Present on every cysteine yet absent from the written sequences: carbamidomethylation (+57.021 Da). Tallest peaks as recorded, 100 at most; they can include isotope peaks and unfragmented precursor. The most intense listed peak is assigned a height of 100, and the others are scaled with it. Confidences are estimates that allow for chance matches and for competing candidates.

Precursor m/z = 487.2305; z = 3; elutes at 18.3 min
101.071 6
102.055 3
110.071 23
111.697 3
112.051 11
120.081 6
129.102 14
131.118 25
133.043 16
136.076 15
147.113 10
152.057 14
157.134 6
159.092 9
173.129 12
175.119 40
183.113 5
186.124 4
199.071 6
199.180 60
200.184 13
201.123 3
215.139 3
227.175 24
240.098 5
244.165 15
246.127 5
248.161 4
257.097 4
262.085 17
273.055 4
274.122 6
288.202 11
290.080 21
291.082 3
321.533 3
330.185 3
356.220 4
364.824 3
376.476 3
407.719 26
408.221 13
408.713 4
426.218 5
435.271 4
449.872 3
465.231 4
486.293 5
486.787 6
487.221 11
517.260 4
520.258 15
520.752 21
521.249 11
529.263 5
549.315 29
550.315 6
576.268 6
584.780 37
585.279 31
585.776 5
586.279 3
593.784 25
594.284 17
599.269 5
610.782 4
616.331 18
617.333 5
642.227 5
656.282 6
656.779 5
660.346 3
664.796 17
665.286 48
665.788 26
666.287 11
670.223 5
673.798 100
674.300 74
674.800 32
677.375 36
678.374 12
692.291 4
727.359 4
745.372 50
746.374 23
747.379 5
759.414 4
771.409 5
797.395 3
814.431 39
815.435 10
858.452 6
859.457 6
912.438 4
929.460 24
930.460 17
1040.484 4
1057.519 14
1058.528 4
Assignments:
175.12,y1
288.20,y2
435.27,y3
549.32,y4
677.38,y5
814.43,y6
407.72,y6++
929.46,y7
465.23,y7++
1057.52,y8
529.26,y8++
593.78,y9++
673.80,y10++
274.12,b2
660.35,y5-NH3
912.44,y7-NH3
1040.48,y8-NH3
520.26,y8-H2O++
520.75,y8-NH3++
584.78,y9-H2O++
664.80,y10-H2O++
665.29,y10-NH3++
246.13,a2
262.09,int. CE-CO
290.08,int. CE
101.07,imm(Q)
102.06,imm(E)
110.07,imm(H)
120.08,imm(F)
133.04,imm(C(cam))
291.08,int. CE isotope
408.22,y6++ isotope
521.25,y8-NH3++ isotope
550.32,y4 isotope
585.28,y9-H2O++ isotope
585.78,y9-H2O++ 2nd isotope
586.28,y9-H2O++ 3rd isotope
594.28,y9++ isotope
665.79,y10-NH3++ isotope
666.29,y10-NH3++ 2nd isotope
674.30,y10++ isotope
674.80,y10++ 2nd isotope
678.37,y5 isotope
815.44,y6 isotope
930.46,y7 isotope
1058.53,y8 isotope
Proposed peptides:
1. ICEQDHQNFLR, 99%
PTMs: only the fixed ones; Precursor error: +1.6 ppm; Intensity explained: 64%; Cleavages seen: 10 of 10; Taxon: Homo sapiens; Neutral mass: 1458.670 Da; Order not shown by the fragments: none

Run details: This sample is of Homo sapiens origin. Experimental condition: run type: fraction series; strain: Hep3B; material: cells; health: hepatocellular carcinoma; method: Q Exactive, data-dependent LC-MS/MS; fraction: fraction 1. Fragmentation by HCD.